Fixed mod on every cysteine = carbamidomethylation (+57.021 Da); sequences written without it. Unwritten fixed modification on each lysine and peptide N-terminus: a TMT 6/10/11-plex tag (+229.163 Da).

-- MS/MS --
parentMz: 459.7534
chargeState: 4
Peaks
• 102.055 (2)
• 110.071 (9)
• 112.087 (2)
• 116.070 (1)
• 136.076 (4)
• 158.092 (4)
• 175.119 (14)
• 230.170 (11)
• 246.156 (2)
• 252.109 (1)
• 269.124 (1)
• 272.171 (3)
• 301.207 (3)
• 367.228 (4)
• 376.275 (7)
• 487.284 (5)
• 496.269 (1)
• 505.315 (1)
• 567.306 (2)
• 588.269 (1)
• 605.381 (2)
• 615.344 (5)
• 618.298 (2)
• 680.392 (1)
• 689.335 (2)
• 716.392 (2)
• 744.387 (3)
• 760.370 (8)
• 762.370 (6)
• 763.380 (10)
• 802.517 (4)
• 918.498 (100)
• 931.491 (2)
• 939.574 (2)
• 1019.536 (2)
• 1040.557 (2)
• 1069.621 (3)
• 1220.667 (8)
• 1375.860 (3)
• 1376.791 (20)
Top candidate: HEALHNHYTQK, very likely, 90%
Modified residues: only the fixed ones | Elemental formula: C76[13C]8H128N22[15N]2O22 | Calculated mass: 1834.9844 Da | Precursor error: +0.0 ppm | Share of listed intensity explained: 55% | Cleavages seen: 8 of 10 | Neutral mass: 1834.984 Da
Annotated peaks:
imm. E: 102.055
imm. H: 110.071
imm. Y: 136.076
cleaved tag: 230.170
b1: 367.228
y1: 376.275
b2: 496.269
b3: 567.306
y3: 605.381
b4: 680.392
parent++: 918.498
b6: 931.491
y6: 1019.536

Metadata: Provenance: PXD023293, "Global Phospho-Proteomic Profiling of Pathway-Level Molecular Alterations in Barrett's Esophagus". Sample source (organism): Homo sapiens. Sample conditions: material: esophageal biopsy; multiplexed: Barrett's esophagus, paired adjacent normal and non-Barrett's control biopsies. Digested with trypsin. Spectrometer: Q Exactive HF-X. The software merged each recognised isotope cluster into one peak at charge 1.